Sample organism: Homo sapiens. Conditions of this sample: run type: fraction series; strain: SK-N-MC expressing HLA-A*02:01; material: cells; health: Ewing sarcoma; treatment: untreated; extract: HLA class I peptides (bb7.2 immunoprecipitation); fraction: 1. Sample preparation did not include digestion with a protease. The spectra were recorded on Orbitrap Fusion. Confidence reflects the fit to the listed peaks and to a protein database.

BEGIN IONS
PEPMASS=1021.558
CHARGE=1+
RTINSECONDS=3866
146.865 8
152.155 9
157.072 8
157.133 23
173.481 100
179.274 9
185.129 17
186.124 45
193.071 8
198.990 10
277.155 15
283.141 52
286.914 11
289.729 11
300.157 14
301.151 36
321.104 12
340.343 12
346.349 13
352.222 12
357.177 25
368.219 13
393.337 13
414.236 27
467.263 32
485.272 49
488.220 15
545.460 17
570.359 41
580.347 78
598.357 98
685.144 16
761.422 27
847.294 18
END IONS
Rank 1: ALDGKIYEL [99%]
Calculated mass: 1020.5492 Da; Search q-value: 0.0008; Source protein: Rho GTPase-activating protein 5 (ARHGAP5, Q13017); Residues: 624-632; Observed mass: 1020.551 Da
Explained peaks:
b2 185.129
b3 300.157
b4 357.177
b5 485.272
b6 598.357
b7 761.422
b5-H2O 467.263
b6-H2O 580.347
a2 157.133
a6 570.359
internal GK 186.124
internal IY 277.155
internal DGK 301.151
internal LDGK 414.236